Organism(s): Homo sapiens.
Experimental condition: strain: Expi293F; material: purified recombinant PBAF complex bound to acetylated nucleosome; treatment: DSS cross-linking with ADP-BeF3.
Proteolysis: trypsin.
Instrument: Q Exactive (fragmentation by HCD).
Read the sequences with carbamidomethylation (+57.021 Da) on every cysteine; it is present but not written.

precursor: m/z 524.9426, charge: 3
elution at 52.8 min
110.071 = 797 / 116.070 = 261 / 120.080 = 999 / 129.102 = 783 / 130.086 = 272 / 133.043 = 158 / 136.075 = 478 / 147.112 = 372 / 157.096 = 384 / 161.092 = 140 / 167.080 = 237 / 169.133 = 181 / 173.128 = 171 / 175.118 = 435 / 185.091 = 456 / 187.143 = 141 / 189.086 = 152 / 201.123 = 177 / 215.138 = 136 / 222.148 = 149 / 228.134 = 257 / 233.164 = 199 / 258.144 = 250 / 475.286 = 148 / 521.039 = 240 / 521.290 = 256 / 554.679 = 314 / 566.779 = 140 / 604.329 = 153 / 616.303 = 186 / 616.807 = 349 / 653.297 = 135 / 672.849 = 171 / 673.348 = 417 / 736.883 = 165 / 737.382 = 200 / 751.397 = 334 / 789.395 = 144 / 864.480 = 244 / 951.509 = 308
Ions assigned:
175.118,y1
616.807,y10++
673.348,y11++
228.134,b3
120.080,imm F
133.043,imm C(cam)
136.075,imm Y
Interpretation: GGILTSTGFYKCLR [60%]
Observed mass: 1571.806 Da